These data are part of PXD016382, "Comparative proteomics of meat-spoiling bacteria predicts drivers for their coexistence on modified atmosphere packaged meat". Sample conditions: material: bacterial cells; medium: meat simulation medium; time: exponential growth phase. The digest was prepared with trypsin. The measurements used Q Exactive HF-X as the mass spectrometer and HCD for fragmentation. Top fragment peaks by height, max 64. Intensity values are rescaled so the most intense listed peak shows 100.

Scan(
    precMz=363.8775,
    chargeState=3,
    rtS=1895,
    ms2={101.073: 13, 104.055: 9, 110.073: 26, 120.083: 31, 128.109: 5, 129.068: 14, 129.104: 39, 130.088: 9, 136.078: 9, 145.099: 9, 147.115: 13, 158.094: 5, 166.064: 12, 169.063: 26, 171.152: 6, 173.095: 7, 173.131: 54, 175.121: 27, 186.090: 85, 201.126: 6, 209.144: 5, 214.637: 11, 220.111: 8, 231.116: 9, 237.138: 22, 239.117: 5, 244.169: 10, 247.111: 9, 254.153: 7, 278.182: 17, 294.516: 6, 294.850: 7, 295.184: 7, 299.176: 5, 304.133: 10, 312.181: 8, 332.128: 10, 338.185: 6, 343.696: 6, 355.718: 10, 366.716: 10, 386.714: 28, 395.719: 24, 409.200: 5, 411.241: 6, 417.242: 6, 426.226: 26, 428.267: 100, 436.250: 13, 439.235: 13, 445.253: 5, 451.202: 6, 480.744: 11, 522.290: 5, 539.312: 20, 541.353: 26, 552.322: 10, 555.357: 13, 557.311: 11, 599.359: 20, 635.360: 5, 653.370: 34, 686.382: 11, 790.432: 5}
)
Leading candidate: TVVHTITYR (99%)
Precursor mass error: +11.8 ppm; Backbone bonds with an ion: 7 of 8; From protein: Nitrate ABC transporter ATPase (C122C_0766, A0A9Q3SXX8); Protein positions: 103-111; Precursor neutral mass: 1088.611 Da
What each peak is:
110.073 → immonium H
136.078 → immonium Y
158.094 → y1-NH3+
173.131 → a2+
175.121 → y1+
201.126 → b2+
338.185 → y2+
386.714 → y6-H2O++
395.719 → y6++
436.250 → y7-H2O++
439.235 → y3+
445.253 → y7++
552.322 → y4+
635.360 → y5-H2O+
653.370 → y5+
790.432 → y6+